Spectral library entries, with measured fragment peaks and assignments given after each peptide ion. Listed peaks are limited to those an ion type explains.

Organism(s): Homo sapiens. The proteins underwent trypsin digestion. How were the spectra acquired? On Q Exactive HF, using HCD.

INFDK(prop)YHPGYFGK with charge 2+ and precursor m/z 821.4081
120.082 / 15 immonium F
129.103 / 14 y1-H2O
130.086 / 6 y1-NH3
147.113 / 10 y1
200.140 / 8 a2
204.135 / 23 y2
211.108 / 10 b2-NH3
228.135 / 37 b2
300.157 / 7 DK(prop) internal
318.145 / 9 PGY internal
351.204 / 22 y3
447.226 / 10 FDK(prop) internal
514.268 / 8 y4
561.267 / 10 NFDK(prop) internal
571.287 / 12 y5
576.798 / 10 y9++
634.309 / 7 y10++
668.342 / 100 y6
707.845 / 19 y11++
764.868 / 15 y12++
805.404 / 23 y7
812.894 / 10 precursor-NH3++
946.476 / 8 a7
968.464 / 24 y8
974.473 / 16 b7
1152.580 / 18 y9
1267.609 / 22 y10
1414.676 / 24 y11
Confidence: highly likely, 90%

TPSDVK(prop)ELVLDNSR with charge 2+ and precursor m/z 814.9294
171.113 / 40 a2
175.120 / 36 y1
185.092 / 11 PS internal
199.108 / 35 b2
268.130 / 15 b3-H2O
284.198 / 11 VK(prop) internal
286.139 / 12 b3
300.119 / 34 PSD internal
314.173 / 10 K(prop)E internal
376.196 / 60 y3
383.158 / 11 b4-H2O
401.167 / 52 b4
472.243 / 20 a5
482.226 / 12 b5-H2O
491.220 / 23 y4
500.238 / 21 b5
604.306 / 59 y5
703.377 / 56 y6
764.403 / 24 y13++
805.923 / 13 precursor-H2O++
945.504 / 81 y8
1129.626 / 100 y9
1228.699 / 32 y10
1343.714 / 23 y11
1430.763 / 39 y12
Confidence: highly likely, 90%